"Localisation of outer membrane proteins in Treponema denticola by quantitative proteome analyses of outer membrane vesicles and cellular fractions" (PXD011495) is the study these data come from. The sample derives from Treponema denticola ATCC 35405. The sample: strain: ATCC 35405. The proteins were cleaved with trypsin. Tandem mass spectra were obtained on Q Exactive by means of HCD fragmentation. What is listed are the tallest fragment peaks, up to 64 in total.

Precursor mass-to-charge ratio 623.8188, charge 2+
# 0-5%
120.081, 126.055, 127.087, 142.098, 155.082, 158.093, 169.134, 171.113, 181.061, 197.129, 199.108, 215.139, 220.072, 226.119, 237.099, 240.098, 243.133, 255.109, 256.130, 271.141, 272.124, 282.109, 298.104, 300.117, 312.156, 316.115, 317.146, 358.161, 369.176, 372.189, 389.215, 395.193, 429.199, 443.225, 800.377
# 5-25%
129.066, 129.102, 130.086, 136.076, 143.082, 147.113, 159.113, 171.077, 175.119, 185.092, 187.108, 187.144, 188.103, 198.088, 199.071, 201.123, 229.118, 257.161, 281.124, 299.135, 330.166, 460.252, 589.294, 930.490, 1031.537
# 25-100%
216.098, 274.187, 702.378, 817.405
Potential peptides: {"NTTLDIEADVR": "high, 99%"}
Modified residues: none
Formula: C51H87N15O21
Calculated monoisotopic mass: 1245.6201 Da
Backbone bonds with an ion: 9 of 10
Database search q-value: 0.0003
Protein match: Uncharacterized protein (TDE_2708, Q73J68)
Residues the ladder does not order: N1-T2
Annotated peaks: y1 (175.119), y2 (274.187), y3 (389.215), y4 (460.252), y5 (589.294), y6 (702.378), y7 (817.405), y8 (930.490), y9 (1031.537), b2 (216.098), b3 (317.146), y1-NH3 (158.093), y2-NH3 (257.161), y3-NH3 (372.189), y4-NH3 (443.225), y7-NH3 (800.377), b2-H2O (198.088), b2-NH3 (199.071), b3-H2O (299.135), b3-NH3 (300.117), a2 (188.103), TL-CO internal (187.144), TL-H2O internal (197.129), LD-CO internal (201.123), TL internal (215.139), LD internal (229.118), IE internal (243.133), EAD-H2O internal (298.104), TLD-H2O internal (312.156), EAD internal (316.115), TLD internal (330.166), DIE internal (358.161), DIEA internal (429.199)